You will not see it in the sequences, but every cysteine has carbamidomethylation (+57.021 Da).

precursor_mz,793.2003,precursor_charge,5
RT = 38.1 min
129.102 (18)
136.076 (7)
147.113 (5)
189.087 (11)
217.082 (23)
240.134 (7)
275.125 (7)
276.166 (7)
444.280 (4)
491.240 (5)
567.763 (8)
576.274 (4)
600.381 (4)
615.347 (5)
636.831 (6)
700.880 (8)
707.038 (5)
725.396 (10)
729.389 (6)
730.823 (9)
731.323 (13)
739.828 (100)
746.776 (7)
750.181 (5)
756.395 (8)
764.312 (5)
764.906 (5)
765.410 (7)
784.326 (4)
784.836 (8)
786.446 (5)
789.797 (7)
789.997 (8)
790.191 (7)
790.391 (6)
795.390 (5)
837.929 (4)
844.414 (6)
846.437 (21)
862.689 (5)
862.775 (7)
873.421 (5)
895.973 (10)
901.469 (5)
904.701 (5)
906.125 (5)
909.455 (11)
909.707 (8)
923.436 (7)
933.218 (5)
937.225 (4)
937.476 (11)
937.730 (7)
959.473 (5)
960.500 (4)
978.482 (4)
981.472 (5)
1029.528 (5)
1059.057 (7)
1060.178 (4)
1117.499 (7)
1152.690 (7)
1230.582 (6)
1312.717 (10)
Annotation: y1 147.113; y4 444.280; y5 600.381; y7 786.446; y8 901.469; y9 1029.528; y11^2 636.831; y12^2 700.880; y13^2 764.906; y14^2 846.437; y15^2 895.973; y18^2 1059.057; b2 217.082; b10 1117.499; b11 1230.582; b16^2 923.436; b25^3 978.482; y1-H2O 129.102; y13-NH3^2 756.395; y14-NH3^2 837.929; a2 189.087; precursor-NH3^5 789.797; imm. Y 136.076; y13^2 iso1 765.410; precursor-NH3^5 iso1 789.997; precursor-NH3^5 iso2 790.191; precursor-NH3^5 iso3 790.391
Sequence: SEIGEKQDTELQEKETPTQVYQKDKQDADRPLSK
Certainty: 90%
Chemical formula: C167H273N47O64
Monoisotopic mass: 3960.9552 Da
Mass error: +2.5 ppm
Share of listed intensity explained: 39%
Cleavages seen: 15 of 33
Protein: Centrosomal protein of 170 kDa (CEP170, Q5SW79)
Protein's organism: Homo sapiens
Measured neutral mass: 3960.965 Da

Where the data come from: The specimen is from Homo sapiens. Experimental condition: clinical group: histologically normal; time: adult; material: frontal cortex; extract: basic reversed-phase peptide fractionation; method: basic reversed-phase fractionation, LTQ Orbitrap Elite; fraction: 05. The peptides come from proteins digested with trypsin. Fragmentation used: HCD.